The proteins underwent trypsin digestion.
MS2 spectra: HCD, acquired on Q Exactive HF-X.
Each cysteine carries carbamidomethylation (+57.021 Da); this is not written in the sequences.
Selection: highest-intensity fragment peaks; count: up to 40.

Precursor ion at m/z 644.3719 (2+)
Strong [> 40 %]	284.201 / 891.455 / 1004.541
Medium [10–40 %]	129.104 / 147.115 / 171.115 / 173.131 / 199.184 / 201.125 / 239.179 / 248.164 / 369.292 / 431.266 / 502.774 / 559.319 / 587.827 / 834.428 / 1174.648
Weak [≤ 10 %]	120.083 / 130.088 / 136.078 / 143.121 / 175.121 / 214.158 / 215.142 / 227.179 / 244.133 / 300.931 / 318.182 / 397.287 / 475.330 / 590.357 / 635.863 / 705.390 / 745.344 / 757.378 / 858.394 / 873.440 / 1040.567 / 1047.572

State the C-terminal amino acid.
K = lysine.

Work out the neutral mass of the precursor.
The value is 1286.729 Da, the product of (m/z − 1.00728) and 2.

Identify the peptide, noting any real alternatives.
IGILGEDDKVTK
Assignment confidence: 0.99

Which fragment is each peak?
y1 147.115 | y2 248.164 | y4 475.330 | y5 590.357 | y6 705.390 | y7 834.428 | y8 891.455 | y9 1004.541 | y9^2 502.774 | y10^2 559.319 | y11 1174.648 | y11^2 587.827 | b2 171.115 | b3 284.201 | b4 397.287 | y1-18 129.104 | y1-17 130.088 | y8-18 873.440 | a2 143.121 | a4 369.292 | parent-17^2 635.863 | internal VT-28 173.131 | internal IL-28 199.184 | internal VT 201.125 | internal IL 227.179 | internal DK 244.133

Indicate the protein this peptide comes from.
Phage tail protein (CNY62_02440, A0A1D2K9D6, Brochothrix thermosphacta), residues 11 to 22.

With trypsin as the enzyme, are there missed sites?
Missed cleavages: 1; C-terminal to K9.